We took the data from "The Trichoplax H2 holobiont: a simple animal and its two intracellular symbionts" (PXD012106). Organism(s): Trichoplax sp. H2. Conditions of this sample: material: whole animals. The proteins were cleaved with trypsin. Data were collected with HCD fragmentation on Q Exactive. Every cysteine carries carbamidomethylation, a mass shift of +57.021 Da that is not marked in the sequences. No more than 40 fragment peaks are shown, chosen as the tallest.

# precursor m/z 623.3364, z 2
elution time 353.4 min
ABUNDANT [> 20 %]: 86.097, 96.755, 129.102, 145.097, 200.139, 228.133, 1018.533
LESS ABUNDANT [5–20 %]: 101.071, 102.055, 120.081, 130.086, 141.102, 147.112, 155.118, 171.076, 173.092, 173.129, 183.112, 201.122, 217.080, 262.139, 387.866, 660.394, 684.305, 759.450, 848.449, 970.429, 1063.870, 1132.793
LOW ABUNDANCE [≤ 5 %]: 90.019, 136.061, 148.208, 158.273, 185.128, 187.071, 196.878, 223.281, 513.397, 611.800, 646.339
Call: NIGDSVVSLVDK
Reliability: 0.90
Elemental formula: C53H92N14O20
Precursor mass error: -2.4 ppm
Explained intensity: 65%
From protein: BIG2 domain-containing protein (TRIADDRAFT_51962, B3RLC9)
Residues: 305-316
Neutral mass: 1244.658 Da
Fragment ions:
200.14: a2+
86.10: imm L/I
1018.53: y10+
129.10: y1-H2O+
228.13: b2+
130.09: y1-NH3+
147.11: y1+
660.39: y6+
183.11: int SL-H2O
262.14: y2+
759.45: y7+
173.13: int SL-CO
201.12: int SL